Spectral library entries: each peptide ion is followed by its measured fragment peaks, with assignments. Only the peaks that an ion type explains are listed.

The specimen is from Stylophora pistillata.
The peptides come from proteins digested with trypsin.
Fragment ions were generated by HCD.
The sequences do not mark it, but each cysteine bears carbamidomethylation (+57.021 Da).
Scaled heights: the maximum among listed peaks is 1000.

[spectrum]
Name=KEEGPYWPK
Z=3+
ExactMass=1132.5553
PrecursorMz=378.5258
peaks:
129.102|484 y1-H2O
130.086|142 y1-NH3
136.076|588 immonium Y
147.113|349 y1
155.081|32 internal-GP
159.091|715 immonium W
207.113|278 y3-NH3(2+)
226.155|153 y2-H2O
230.149|24 a2
240.134|131 b2-H2O
244.165|1000 y2
258.143|49 b2
297.157|26 y4(2+)
345.683|101 y5(2+)
350.147|35 internal-YW
413.215|46 y3-NH3
426.198|141 b4-H2O
427.185|35 b4-NH3
430.245|317 y3
444.207|423 b4
593.309|207 y4
686.310|27 b6-H2O
704.323|122 b6
Confidence: near certain, 99%

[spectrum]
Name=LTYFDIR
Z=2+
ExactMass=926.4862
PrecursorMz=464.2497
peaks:
120.081|286 immonium F
136.076|377 immonium Y
158.092|19 y1-NH3
175.119|158 y1
187.144|424 a2
197.128|106 b2-H2O
201.123|45 internal-DI-CO
215.139|203 b2
229.118|28 internal-DI
237.123|98 internal-TY-CO
247.107|25 internal-TY-H2O
265.118|31 internal-TY
271.176|51 y2-NH3
288.203|1000 y2
357.181|12 y5(2+)
360.192|24 b3-H2O
386.202|20 y3-NH3
403.230|123 y3
426.165|45 internal-YFD
455.242|12 prec-H2O(2+)
550.298|246 y4
696.331|20 y5-NH3
713.361|744 y5
796.398|29 y6-H2O
814.408|401 y6
Confidence: near certain, 99%

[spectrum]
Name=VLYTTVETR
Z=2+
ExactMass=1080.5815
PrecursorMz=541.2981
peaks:
136.076|336 immonium Y
173.128|34 internal-TV-CO
175.119|88 y1
185.164|588 a2
201.124|18 internal-TV
213.159|364 b2
237.123|60 internal-YT-CO
247.110|26 internal-YT-H2O
265.119|54 internal-YT
276.166|146 y2
405.209|33 y3
426.216|23 y7-H2O(2+)
482.761|20 y8-H2O(2+)
504.278|75 y4
605.326|237 y5
688.361|18 y6-H2O
706.371|452 y6
851.422|88 y7-H2O
869.434|1000 y7
982.521|110 y8
Confidence: near certain, 99%